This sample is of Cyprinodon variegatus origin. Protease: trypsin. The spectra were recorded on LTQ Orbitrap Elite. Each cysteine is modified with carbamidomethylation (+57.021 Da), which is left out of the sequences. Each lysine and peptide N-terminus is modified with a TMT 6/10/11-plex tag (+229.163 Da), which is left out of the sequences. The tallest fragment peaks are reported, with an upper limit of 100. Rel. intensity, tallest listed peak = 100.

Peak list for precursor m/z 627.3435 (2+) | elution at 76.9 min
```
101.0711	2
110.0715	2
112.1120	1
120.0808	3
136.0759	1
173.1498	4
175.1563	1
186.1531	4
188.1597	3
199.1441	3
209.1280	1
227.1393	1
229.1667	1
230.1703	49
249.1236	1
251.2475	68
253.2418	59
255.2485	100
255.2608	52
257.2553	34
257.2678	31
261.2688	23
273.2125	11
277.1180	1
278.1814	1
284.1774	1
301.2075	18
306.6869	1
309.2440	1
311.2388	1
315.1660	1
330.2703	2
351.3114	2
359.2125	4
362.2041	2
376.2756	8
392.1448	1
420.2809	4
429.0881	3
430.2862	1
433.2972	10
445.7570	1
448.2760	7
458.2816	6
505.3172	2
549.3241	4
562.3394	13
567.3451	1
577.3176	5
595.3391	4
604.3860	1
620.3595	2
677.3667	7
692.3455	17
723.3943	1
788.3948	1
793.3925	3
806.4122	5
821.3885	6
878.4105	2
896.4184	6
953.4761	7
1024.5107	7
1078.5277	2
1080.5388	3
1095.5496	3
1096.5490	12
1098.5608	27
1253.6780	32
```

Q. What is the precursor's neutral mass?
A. Computed: 1252.672 Da. Method: (m/z − 1.00728) × 2.

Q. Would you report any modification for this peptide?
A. Modifications to report: none.

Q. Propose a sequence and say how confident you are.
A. AFEDEGK
ID confidence: high, 99%

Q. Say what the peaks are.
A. immonium F (120.08); intact tag (230.17); a1 (273.21); b1 (301.21); y1 (376.28); a2 (420.28); y2 (433.30); b2 (448.28); a3 (549.32); y3 (562.34); b3 (577.32); y4 (677.37); b4 (692.35); y5-18 (788.39); a5 (793.39); y5 (806.41); b5 (821.39); b6 (878.41); y6 (953.48); p (1253.68)